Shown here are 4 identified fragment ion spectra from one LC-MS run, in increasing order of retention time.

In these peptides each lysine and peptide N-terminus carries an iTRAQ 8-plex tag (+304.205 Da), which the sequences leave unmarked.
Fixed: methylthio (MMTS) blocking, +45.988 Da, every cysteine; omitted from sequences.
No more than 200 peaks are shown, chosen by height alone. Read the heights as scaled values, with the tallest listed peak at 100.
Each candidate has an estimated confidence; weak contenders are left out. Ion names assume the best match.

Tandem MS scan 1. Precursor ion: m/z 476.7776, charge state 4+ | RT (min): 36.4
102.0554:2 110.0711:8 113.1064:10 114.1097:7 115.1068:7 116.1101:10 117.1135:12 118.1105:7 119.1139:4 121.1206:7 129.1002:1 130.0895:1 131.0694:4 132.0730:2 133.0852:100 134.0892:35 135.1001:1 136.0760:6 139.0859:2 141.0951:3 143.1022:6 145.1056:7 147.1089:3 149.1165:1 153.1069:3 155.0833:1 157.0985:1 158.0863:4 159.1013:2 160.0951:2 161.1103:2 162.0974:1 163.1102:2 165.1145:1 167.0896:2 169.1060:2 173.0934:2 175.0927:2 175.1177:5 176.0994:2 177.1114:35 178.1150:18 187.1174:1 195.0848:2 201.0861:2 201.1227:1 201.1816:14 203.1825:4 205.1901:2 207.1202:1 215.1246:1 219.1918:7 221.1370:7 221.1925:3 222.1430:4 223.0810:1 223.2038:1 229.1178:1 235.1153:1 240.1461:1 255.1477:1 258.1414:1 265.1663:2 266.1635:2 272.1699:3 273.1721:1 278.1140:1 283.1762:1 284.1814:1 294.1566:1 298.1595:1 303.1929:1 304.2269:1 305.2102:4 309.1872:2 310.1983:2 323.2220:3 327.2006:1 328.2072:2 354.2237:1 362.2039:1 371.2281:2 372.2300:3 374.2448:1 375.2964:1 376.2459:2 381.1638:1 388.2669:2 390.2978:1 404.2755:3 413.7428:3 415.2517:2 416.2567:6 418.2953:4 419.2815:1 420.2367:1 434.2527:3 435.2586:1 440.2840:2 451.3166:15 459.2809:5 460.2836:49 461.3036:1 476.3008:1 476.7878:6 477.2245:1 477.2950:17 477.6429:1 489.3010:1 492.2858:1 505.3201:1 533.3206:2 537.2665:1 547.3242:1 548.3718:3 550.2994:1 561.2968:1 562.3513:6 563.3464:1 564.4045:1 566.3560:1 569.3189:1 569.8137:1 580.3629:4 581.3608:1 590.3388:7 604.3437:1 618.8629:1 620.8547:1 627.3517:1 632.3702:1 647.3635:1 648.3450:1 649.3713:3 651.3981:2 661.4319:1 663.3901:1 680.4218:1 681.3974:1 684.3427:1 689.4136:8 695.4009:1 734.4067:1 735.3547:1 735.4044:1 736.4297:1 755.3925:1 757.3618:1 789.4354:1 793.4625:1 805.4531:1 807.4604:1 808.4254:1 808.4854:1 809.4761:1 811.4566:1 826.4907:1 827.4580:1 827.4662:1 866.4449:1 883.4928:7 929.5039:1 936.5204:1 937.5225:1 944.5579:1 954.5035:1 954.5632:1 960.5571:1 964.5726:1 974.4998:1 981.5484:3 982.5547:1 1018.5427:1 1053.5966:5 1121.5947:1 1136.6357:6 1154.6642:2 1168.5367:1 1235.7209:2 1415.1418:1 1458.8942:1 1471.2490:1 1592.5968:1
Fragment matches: y_1 = 451.3166 | y_2 = 580.3629 | y_3 = 651.3981 | b_1 = 434.2527 | b_3 = 590.3388 | b_4 = 689.4136 | b_5++ = 413.7428 | b_6 = 883.4928 | b_8 = 1053.5966 | b_9 = 1154.6642 | b_10++ = 627.3517 | y_10-NH3++ = 649.3713 | b_9-H2O = 1136.6357 | b_10-H2O = 1235.7209 | a_3 = 562.3513 | imm(E) = 102.0554 | imm(H) = 110.0711 | cleaved tag = 305.2102 | tag reporter = 113.1064 | tag reporter = 114.1097 | tag reporter = 115.1068 | tag reporter = 116.1101 | tag reporter = 117.1135 | tag reporter = 118.1105 | tag reporter = 119.1139 | tag reporter = 121.1206 | b_1 isotope = 435.2586 | y_2 isotope = 581.3608
Putative peptide: EGVVHGVATVAEK
Conf.: fairly confident
Share of listed intensity explained: 23%

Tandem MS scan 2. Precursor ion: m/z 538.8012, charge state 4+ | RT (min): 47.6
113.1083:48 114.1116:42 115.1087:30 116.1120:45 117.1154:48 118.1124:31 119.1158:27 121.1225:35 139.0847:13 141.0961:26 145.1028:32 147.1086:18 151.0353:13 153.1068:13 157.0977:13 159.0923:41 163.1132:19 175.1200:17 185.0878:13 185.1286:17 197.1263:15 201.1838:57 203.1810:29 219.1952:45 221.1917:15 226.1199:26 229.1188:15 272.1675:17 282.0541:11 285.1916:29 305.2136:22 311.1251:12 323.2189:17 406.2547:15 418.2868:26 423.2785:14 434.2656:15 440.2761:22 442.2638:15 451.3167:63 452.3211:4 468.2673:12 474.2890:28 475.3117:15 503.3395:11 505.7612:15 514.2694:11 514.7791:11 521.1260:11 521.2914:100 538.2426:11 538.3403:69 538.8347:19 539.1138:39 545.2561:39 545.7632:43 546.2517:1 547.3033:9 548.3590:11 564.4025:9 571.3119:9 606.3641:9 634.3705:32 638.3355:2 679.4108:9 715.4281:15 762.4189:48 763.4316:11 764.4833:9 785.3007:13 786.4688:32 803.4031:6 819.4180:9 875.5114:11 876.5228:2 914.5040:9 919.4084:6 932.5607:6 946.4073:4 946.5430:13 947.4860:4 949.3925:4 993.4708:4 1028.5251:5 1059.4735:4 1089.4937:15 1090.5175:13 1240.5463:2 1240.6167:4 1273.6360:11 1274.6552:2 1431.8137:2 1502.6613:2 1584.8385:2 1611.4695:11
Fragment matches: y_1 = 175.1200 | y_3 = 474.2890 | y_5 = 715.4281 | y_6 = 786.4688 | y_7 = 914.5040 | b_1 = 442.2638 | b_2 = 571.3119 | b_7 = 1028.5251 | b_7++ = 514.7791 | b_7-H2O++ = 505.7612 | imm(W) = 159.0923 | cleaved tag = 305.2136 | tag reporter = 113.1083 | tag reporter = 114.1116 | tag reporter = 115.1087 | tag reporter = 116.1120 | tag reporter = 117.1154 | tag reporter = 118.1124 | tag reporter = 119.1158 | tag reporter = 121.1225
Putative peptide: HEIEGTGLPQAQLLWR
Conf.: fairly confident
Share of listed intensity explained: 29%

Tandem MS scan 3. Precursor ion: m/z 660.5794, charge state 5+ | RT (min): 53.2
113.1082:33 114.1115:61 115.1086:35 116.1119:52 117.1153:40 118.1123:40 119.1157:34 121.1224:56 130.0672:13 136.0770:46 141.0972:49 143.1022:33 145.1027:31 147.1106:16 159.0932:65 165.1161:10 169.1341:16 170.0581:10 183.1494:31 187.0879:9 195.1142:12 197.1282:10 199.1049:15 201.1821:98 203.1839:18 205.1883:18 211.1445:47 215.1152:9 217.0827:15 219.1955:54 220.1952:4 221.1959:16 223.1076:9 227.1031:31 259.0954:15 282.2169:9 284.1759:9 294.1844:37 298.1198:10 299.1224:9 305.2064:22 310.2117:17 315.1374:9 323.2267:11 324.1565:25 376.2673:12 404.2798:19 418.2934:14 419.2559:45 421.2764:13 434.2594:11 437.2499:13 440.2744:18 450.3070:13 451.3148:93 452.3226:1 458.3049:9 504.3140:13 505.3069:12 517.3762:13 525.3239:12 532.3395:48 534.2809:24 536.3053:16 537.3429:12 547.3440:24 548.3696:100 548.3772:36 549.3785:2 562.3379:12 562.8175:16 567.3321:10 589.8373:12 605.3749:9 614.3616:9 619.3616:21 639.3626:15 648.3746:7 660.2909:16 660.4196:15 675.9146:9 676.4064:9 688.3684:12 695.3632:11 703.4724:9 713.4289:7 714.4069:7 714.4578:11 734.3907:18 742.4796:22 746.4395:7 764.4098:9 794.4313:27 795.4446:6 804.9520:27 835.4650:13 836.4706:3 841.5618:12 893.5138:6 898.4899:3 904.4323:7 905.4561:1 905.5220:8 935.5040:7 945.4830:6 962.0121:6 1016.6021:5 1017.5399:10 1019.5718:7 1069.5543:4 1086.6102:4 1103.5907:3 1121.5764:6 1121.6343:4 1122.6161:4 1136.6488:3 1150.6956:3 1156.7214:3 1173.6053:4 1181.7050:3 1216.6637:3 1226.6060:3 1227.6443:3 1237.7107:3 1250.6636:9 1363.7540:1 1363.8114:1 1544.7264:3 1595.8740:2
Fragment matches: y_1 = 451.3148 | y_2 = 548.3696 | y_5++ = 421.2764 | b_1 = 434.2594 | b_4++ = 562.8175 | b_5 = 1237.7107 | b_5++ = 619.3616 | b_6++ = 675.9146 | b_8++ = 804.9520 | b_10++ = 962.0121 | imm(W) = 159.0932 | tag reporter = 113.1082 | tag reporter = 114.1115 | tag reporter = 115.1086 | tag reporter = 116.1119 | tag reporter = 117.1153 | tag reporter = 118.1123 | tag reporter = 119.1157 | tag reporter = 121.1224 | y_1 isotope = 452.3226
Putative peptide: EKEELIEEWQPEPLVPPVPK
Conf.: fairly confident
Share of listed intensity explained: 31%

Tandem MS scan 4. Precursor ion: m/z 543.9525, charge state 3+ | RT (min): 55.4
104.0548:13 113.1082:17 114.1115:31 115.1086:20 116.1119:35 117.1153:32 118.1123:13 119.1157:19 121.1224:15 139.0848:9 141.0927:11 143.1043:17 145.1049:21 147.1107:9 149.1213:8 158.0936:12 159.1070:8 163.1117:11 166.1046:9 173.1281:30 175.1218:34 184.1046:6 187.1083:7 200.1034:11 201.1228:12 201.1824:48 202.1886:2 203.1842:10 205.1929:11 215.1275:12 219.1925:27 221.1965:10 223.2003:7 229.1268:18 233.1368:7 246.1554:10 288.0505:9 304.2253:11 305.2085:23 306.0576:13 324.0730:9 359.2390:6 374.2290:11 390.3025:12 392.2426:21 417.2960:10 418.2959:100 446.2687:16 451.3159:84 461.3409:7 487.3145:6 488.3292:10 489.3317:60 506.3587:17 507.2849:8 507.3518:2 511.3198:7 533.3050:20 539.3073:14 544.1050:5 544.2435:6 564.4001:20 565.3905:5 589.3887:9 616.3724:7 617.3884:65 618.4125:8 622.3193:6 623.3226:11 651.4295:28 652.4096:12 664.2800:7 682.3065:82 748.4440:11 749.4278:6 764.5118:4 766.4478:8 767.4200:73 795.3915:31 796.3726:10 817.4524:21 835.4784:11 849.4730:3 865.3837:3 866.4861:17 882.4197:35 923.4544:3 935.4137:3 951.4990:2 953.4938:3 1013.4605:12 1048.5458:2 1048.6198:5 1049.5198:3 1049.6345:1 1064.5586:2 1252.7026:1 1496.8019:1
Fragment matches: y_1 = 175.1218 | y_2 = 246.1554 | y_3 = 359.2390 | y_4 = 446.2687 | y_5 = 533.3050 | y_6 = 682.3065 | y_7 = 795.3915 | y_8 = 882.4197 | y_9 = 1013.4605 | b_1 = 418.2959 | b_2 = 489.3317 | b_3 = 617.3884 | b_4 = 748.4440 | b_5 = 835.4784 | y_1-NH3 = 158.0936 | y_2-NH3 = 229.1268 | y_4-NH3++ = 215.1275 | y_6-H2O = 664.2800 | y_8-NH3 = 865.3837 | b_5-H2O = 817.4524 | a_1 = 390.3025 | a_2 = 461.3409 | a_3 = 589.3887 | SI-CO internal = 173.1281 | AQ internal = 200.1034 | SI internal = 201.1228 | imm(M) = 104.0548 | tag reporter = 113.1082 | tag reporter = 114.1115 | tag reporter = 115.1086 | tag reporter = 116.1119 | tag reporter = 117.1153 | tag reporter = 118.1123 | tag reporter = 119.1157 | tag reporter = 121.1224
Putative peptide: LAQMSICSSLAR
Conf.: confident
Share of listed intensity explained: 53%

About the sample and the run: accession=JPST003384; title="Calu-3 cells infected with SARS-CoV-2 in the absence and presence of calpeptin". The sample was prepared from Homo sapiens. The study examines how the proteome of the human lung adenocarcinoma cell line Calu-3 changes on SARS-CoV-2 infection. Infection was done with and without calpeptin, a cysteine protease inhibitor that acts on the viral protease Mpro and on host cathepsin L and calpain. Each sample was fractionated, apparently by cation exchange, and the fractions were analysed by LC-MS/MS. Sample details: strain: Calu-3; material: cells. Proteolytic enzyme: trypsin. The instrument was TripleTOF 5600.